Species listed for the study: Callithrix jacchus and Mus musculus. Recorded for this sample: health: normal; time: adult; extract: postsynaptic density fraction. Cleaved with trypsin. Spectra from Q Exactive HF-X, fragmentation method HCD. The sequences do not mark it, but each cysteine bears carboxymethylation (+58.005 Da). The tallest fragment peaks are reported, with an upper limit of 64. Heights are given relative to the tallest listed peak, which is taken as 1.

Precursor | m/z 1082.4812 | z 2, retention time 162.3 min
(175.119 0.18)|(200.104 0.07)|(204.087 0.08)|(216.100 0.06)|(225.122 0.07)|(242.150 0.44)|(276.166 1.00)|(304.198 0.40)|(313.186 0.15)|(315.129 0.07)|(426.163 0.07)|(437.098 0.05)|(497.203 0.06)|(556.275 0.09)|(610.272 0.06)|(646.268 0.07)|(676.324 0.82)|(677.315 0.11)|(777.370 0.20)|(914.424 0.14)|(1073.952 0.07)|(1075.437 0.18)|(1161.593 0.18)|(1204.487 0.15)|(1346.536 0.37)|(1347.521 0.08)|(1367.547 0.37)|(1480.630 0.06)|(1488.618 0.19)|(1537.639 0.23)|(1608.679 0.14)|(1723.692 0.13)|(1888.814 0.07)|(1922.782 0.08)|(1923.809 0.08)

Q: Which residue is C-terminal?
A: R = arginine.

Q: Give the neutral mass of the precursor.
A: Multiplying (m/z − 1.00728) by 2 gives a neutral mass of 2162.948 Da.

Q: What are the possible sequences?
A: LQAQDAGIYECHTPSTDTR
Posterior probability: 0.99

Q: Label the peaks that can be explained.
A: y1 at 175.119, int QA at 200.104, b2-NH3 at 225.122, b2 at 242.150, y2 at 276.166, b3 at 313.186, int AQD at 315.129, b5 at 556.275, b6-NH3 at 610.272, y6 at 676.324, y7 at 777.370, y8 at 914.424, p-NH3++ at 1073.952, y9 at 1075.437, y10 at 1204.487, y11 at 1367.547, y12 at 1480.630, b13 at 1488.618, y13 at 1537.639, y14 at 1608.679, y15 at 1723.692, b17 at 1888.814, y17 at 1922.782

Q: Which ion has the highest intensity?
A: Assignment for m/z 276.166: y2, i.e. the last 2 residues (TR), charge 1+.

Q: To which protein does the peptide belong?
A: Immunoglobulin superfamily member 8 (IGSF8, A0A5F4WKF3, Callithrix jacchus), residues 193 to 211.

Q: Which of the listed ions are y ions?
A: y1, y2, y6, y7, y8, y9, y10, y11, y12, y13, y14, y15 and y17.